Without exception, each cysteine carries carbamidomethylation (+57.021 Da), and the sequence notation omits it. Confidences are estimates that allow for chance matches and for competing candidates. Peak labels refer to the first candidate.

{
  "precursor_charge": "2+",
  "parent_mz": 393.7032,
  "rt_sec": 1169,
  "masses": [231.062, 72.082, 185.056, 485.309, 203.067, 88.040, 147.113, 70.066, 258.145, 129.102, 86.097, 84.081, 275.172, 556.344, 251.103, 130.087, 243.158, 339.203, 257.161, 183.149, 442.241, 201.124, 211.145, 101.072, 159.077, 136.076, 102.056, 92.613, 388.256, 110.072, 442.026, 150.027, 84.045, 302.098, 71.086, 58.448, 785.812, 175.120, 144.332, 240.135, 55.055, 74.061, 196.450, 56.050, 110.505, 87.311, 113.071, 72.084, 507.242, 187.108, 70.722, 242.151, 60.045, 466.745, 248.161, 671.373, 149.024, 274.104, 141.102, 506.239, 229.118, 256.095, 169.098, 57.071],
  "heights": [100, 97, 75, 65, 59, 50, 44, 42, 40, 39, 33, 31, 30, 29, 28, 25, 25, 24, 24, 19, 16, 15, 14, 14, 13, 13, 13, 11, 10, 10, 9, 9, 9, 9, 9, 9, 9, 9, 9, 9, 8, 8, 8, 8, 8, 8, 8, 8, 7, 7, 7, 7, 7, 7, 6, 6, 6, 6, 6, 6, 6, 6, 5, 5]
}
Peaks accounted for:
mz,ion
70.066,immonium P
84.045,immonium Q-NH3
84.081,immonium K-NH3
86.097,immonium L/I
88.040,a1
101.072,immonium Q
129.102,y1-H2O
130.087,y1-NH3
141.102,internal AP-CO
147.113,y1
169.098,internal AP
183.149,internal PI-CO
203.067,a2
211.145,internal PI
231.062,b2
242.151,internal IQ
243.158,y4++
257.161,y2-H2O
258.145,y2-NH3
274.104,a3
275.172,y2
302.098,b3
339.203,internal PIQ
388.256,y3
485.309,y4
556.344,y5
671.373,y6
Proposed sequence: DDAPIQK (very high, 99%)
Modifications: none; Chemical formula: C33H55N9O13; Error: -0.1 ppm; Intensity explained: 61%; Backbone bonds with an ion: 6 of 6; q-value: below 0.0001; Protein match: Inositol-1-monophosphatase (LOC115570187, A0A671WEN1); Precursor neutral mass: 785.392 Da

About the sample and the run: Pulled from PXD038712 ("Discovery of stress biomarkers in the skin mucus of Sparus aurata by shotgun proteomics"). Sample organism: Sparus aurata. Sample conditions: material: skin mucus; treatment: hypoxia. The protein sample was treated with trypsin for digestion. The instrument was Q Exactive.